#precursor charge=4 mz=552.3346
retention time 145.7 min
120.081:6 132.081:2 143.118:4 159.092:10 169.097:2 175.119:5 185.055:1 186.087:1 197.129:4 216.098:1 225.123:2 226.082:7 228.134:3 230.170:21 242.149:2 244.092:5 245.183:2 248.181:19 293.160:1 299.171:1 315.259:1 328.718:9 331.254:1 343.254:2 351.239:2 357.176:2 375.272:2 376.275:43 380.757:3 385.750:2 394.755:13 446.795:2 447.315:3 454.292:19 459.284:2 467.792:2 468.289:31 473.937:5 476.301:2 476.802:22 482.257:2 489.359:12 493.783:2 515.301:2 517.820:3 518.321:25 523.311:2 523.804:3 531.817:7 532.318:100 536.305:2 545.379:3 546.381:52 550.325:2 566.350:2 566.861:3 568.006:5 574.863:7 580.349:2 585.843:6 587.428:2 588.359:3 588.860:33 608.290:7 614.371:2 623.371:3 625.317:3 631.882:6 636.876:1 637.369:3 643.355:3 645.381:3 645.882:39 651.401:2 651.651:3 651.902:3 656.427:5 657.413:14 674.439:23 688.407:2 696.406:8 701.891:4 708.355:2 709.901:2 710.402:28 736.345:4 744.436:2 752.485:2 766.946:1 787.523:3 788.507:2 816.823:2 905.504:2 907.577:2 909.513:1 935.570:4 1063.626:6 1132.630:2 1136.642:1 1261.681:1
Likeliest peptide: [TMT6plex]-K[TMT6plex]GGSFQLNELQGLK[TMT6plex]
Estimated confidence: 99%
Molecular formula: C91[13C]12H171N22[15N]3O27
Theoretical neutral mass: 2205.3090 Da
Precursor error: +0.1 ppm
Matched intensity: 65%
Taxon: Homo sapiens
Observed mass: 2205.309 Da
Identified fragments:
mz,ion
120.081,imm. F
186.087,QG internal
216.098,NE-CO internal
226.082,NE-H2O internal
228.134,LN internal
230.170,cleaved tag
242.149,QL internal
244.092,NE internal
245.183,y(2)(2+)
299.171,LQG internal
351.239,b(3)(2+)
357.176,LNE internal
376.275,y(1)
385.750,b(4)-H2O(2+)
394.755,b(4)(2+)
459.284,b(5)-H2O(2+)
468.289,b(5)(2+)
489.359,y(2)
523.311,b(6)-H2O(2+)
523.804,b(6)-NH3(2+)
532.318,b(6)(2+)
546.381,y(3)
580.349,b(7)-NH3(2+)
587.428,b(1)
588.860,b(7)(2+)
636.876,b(8)-H2O(2+)
637.369,b(8)-NH3(2+)
645.882,b(8)(2+)
656.427,y(4)-H2O
657.413,y(4)-NH3
674.439,y(4)
701.891,b(9)-NH3(2+)
710.402,b(9)(2+)
766.946,b(10)(2+)
787.523,y(5)
788.507,b(4)
907.577,a(5)
935.570,b(5)
1063.626,b(6)

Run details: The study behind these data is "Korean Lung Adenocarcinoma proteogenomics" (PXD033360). The sample under study is from Homo sapiens. Enzyme used for proteolysis: trypsin. For these measurements the instrument was Q Exactive and fragmentation was done by HCD.